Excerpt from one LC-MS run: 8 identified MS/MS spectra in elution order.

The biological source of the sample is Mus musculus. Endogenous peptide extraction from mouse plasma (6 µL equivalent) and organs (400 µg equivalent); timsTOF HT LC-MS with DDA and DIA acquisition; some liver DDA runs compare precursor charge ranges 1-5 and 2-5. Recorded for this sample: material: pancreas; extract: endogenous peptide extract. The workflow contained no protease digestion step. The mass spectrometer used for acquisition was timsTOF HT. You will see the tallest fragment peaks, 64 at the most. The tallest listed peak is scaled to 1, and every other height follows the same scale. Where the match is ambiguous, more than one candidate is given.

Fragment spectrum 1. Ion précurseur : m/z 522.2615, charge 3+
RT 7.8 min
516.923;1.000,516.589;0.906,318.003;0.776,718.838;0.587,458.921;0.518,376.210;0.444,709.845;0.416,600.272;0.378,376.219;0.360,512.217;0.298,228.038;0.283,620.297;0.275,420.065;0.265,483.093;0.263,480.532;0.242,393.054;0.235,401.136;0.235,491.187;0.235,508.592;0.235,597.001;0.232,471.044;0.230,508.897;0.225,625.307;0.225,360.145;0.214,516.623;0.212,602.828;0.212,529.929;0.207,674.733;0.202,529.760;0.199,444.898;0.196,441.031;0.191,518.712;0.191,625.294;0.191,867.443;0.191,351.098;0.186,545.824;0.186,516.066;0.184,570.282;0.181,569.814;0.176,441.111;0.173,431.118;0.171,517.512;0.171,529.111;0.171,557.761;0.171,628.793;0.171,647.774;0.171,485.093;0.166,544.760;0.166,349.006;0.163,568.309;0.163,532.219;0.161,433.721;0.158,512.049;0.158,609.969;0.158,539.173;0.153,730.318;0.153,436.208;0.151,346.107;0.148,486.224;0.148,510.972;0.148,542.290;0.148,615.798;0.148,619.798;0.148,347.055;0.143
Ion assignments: y6++ = 376.21; y7++ = 433.72; y13++ = 718.84; b6+ = 600.27; b13++ = 709.85; b12-NH3++ = 619.80; prec-NH3+++ = 516.59; prec-NH3+++ 13C = 516.92
Proposed sequence: KGDNNAVDDRGLYK
Confidence: 0.90
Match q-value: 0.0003 | Protein match: Signal peptidase complex catalytic subunit SEC11A (Sec11a, Q9R0P6) | Location: 114-127

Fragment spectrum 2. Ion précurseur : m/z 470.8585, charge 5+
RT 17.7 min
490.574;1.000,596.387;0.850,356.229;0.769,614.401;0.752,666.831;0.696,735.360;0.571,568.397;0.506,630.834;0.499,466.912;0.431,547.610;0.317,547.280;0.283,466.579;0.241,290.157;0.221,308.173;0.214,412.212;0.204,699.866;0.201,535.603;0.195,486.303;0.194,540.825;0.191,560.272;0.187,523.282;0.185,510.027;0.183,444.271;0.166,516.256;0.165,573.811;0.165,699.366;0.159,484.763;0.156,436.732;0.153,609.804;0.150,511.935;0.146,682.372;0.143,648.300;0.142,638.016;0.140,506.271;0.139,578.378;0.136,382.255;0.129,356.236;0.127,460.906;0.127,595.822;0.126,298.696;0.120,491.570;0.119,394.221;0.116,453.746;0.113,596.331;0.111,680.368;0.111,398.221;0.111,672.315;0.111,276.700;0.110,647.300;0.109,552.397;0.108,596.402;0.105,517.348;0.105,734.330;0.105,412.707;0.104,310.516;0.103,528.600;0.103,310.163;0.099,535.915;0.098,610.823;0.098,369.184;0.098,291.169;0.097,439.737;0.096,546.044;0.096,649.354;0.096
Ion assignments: y4+ = 486.30; y5+ = 614.40; y6++ = 356.23; b3+ = 308.17; b8++ = 453.75; b14+++ = 547.28; y5-H2O+ = 596.39; y5-H2O++ = 298.70; b3-H2O+ = 290.16; b7-H2O++ = 394.22; int PKR = 382.26; int FPRD = 516.26; b14+++ 13C = 547.61
Proposed sequence: GLHNVRQTSMFPRDPKRLTP
Confidence: 0.90
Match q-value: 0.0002 | Protein match: Aspartate--tRNA ligase, cytoplasmic (Dars1, Q922B2) | Location: 482-501

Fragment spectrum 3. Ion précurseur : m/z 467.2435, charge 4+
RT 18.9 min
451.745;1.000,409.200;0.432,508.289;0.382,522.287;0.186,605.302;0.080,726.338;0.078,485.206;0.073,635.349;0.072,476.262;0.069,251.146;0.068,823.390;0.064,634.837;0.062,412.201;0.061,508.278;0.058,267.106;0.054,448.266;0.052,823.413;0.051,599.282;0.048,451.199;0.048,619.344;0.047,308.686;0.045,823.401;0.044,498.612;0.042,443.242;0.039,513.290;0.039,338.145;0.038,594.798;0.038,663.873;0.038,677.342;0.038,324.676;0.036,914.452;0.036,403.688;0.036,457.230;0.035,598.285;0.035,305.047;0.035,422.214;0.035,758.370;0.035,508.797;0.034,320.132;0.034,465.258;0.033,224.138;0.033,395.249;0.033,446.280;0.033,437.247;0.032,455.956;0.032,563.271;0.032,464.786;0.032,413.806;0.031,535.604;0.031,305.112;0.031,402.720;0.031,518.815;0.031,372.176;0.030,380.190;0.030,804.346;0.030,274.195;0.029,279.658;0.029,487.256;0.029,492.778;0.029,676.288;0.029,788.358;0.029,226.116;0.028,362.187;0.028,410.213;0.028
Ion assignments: y4+ = 485.21; y5+ = 598.29; y6+ = 726.34; y7+ = 823.39; y7++ = 412.20; b5++ = 279.66; b8++ = 409.20; b10++ = 522.29; b12++ = 634.84; y7-NH3++ = 403.69; b7-NH3++ = 372.18; b9-NH3++ = 457.23; int HEA = 338.15; int IHE = 380.19; int PQIH = 476.26; int PQIHE = 605.30
Proposed sequence: RSASRDSGLLPQIHEAE
Confidence: 0.90
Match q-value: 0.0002 | Protein match: CUB and zona pellucida-like domain-containing protein 1 (Cuzd1, P70412) | Location: 544-560

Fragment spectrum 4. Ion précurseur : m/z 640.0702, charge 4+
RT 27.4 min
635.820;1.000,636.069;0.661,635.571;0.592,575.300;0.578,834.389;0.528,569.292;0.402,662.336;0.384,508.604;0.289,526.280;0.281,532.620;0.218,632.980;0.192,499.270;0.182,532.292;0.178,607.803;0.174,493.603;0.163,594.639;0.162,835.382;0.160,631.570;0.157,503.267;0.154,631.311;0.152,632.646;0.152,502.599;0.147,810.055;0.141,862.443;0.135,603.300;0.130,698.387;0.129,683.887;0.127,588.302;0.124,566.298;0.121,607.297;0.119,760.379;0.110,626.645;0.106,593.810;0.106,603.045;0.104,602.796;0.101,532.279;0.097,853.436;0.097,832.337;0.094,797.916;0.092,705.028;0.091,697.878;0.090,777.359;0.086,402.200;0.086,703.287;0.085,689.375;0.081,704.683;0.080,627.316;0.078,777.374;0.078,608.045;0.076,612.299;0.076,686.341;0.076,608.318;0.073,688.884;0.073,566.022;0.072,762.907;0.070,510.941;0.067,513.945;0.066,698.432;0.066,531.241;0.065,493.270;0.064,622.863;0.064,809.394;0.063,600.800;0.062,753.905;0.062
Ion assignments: y5+ = 575.30; y6+ = 662.34; y7+ = 777.36; y8+ = 834.39; y22++++ = 607.80; b12++ = 697.88; b13+++ = 508.60; b14++ = 797.92; b14+++ = 532.28; b15++ = 862.44; b17+++ = 632.65; b22+++ = 809.39; b12-H2O++ = 688.88; b12-NH3++ = 689.38; b15-H2O++ = 853.44; prec-H2O++++ = 635.57; prec-NH3++++ = 635.82; int SGKE = 402.20; b17+++ 13C = 632.98; prec-NH3++++ 13C = 636.07
Proposed sequence: EGFLKGLLQRDHEAEGDSGKEEL
Confidence: 0.90
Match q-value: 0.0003 | Protein match: Endoplasmic reticulum resident protein 27 (Erp27, Q9D8U3) | Location: 250-272

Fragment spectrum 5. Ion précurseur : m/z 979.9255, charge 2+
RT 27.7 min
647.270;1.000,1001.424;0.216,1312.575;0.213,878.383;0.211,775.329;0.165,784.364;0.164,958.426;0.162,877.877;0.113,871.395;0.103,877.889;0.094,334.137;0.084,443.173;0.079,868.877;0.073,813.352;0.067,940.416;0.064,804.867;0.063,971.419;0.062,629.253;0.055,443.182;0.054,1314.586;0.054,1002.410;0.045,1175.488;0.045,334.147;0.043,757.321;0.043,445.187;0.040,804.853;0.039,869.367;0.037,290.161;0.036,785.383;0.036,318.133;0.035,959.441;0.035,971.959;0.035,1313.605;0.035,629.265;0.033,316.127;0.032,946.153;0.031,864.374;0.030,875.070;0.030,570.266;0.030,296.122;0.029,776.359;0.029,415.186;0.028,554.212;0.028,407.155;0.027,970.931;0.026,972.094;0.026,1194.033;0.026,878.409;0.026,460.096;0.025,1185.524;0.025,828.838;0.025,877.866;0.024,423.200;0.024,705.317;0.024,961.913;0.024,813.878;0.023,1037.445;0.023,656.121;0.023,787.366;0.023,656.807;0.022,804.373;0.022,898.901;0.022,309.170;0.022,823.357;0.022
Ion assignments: y2+ = 334.14; y5+ = 647.27; y6+ = 775.33; y8+ = 1001.42; y10+ = 1175.49; b4+ = 423.20; b5+ = 570.27; b7+ = 784.36; b8+ = 871.40; b9+ = 958.43; b12+ = 1312.58; b12++ = 656.81; b13++ = 705.32; b15++ = 813.35; b16++ = 877.88; y2-H2O+ = 316.13; y5-H2O+ = 629.25; y6-H2O+ = 757.32; b3-H2O+ = 290.16; b9-H2O+ = 940.42; b15-NH3++ = 804.85; b16-H2O++ = 868.88; b16-NH3++ = 869.37; prec-H2O++ = 970.93; prec-NH3++ = 971.42; b16++ 13C = 878.38
Proposed sequence: AVHDFDVSSPEQPSEEW
Confidence: 0.99
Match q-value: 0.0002 | Protein match: Protein Niban 1 (Niban1, Q3UW53) | Location: 910-926

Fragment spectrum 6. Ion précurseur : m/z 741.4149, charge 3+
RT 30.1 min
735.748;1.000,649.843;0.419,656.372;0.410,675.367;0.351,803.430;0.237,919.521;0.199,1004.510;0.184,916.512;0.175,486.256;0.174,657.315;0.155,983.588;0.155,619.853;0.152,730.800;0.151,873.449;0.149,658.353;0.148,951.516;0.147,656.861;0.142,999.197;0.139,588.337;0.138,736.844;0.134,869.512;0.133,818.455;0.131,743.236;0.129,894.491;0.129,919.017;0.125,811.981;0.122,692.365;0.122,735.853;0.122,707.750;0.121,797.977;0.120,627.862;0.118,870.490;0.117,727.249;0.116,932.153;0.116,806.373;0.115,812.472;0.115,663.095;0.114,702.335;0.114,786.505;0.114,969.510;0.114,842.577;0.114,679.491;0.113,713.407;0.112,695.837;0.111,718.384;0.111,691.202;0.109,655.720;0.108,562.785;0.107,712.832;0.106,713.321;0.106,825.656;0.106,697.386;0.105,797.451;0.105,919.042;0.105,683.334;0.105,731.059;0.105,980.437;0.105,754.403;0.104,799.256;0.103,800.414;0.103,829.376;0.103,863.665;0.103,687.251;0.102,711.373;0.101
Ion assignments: y5+ = 588.34; y6+ = 675.37; y7+ = 803.43; y8+ = 916.51; y11++ = 627.86; y12++ = 656.37; y15++ = 811.98; y17++ = 919.02; y18+++ = 655.72; y6-NH3+ = 658.35; b8-NH3+ = 894.49; b9-NH3+ = 951.52; prec-NH3+++ = 735.75; y17++ 13C = 919.52
Proposed sequence: QEKVDVVLGPIQLQSPSKEK
Confidence: 0.90
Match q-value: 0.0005 | Protein match: Scavenger receptor cysteine-rich domain-containing protein DMBT1 (Dmbt1, Q60997) | Location: 2008-2027

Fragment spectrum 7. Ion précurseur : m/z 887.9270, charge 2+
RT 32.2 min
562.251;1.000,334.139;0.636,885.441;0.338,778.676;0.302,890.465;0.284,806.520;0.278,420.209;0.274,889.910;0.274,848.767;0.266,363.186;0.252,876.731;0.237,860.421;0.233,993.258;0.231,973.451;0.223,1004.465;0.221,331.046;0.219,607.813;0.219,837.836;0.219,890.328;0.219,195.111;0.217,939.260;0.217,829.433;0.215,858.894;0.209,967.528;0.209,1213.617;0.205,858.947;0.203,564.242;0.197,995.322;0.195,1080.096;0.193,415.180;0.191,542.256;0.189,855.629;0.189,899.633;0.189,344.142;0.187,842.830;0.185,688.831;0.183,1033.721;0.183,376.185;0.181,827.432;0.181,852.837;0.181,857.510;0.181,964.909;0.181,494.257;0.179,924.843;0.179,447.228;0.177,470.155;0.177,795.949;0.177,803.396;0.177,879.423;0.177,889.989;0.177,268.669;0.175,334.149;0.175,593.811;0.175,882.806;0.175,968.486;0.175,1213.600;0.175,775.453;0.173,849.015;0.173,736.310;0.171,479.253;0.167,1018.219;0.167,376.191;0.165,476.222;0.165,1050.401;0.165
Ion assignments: y3+ = 363.19; y4+ = 420.21; y12+ = 1213.60; b3+ = 334.14; b4+ = 447.23; b5+ = 562.25; b9+ = 973.45; prec-NH3++ = 879.42; int DLD = 344.14; int ADLD = 415.18
Proposed sequence: FADLDPLSNPDAVGKTD
Confidence: 0.90
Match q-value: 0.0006 | Protein match: Islet cell autoantigen 1 (Ica1, P97411) | Location: 454-470

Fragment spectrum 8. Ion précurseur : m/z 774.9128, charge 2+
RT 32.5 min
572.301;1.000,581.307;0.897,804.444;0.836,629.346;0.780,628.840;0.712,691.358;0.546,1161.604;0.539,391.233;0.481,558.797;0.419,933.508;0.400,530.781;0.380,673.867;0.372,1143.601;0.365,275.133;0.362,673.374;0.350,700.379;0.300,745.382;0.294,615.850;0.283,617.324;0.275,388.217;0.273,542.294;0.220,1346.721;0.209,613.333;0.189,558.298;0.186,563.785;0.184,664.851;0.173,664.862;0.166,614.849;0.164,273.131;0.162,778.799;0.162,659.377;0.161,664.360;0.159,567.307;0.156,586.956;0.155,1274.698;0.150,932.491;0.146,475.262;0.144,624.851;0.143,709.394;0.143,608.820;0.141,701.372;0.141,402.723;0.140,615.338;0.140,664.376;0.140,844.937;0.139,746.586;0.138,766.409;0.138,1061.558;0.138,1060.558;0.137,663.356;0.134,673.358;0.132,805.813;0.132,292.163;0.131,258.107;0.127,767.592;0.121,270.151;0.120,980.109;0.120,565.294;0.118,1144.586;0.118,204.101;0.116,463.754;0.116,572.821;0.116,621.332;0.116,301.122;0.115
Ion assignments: y2+ = 204.10; y3+ = 275.13; y4+ = 388.22; y6+ = 617.32; y7+ = 745.38; b2+ = 292.16; b3+ = 391.23; b5+ = 691.36; b6+ = 804.44; b6++ = 402.72; b7+ = 932.49; b8+ = 1060.56; b8++ = 530.78; b9+ = 1161.60; b9++ = 581.31; b10+ = 1274.70; b11++ = 673.37; y3-NH3+ = 258.11; b5-H2O+ = 673.36; b9-H2O+ = 1143.60; b9-NH3+ = 1144.59; b9-H2O++ = 572.30; b10-H2O++ = 628.84; b10-NH3++ = 629.35; b11-H2O++ = 664.36; b11-NH3++ = 664.85; b12-NH3++ = 700.38; a5+ = 663.36; prec-NH3++ = 766.41; b11-H2O++ 13C = 664.86; b8+ 13C = 1061.56
Proposed sequence: KYVNWIQQTIAAN
Confidence: 0.99
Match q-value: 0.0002 | Protein match: trypsin (Prss3b, Q9CPN9) | Location: 235-247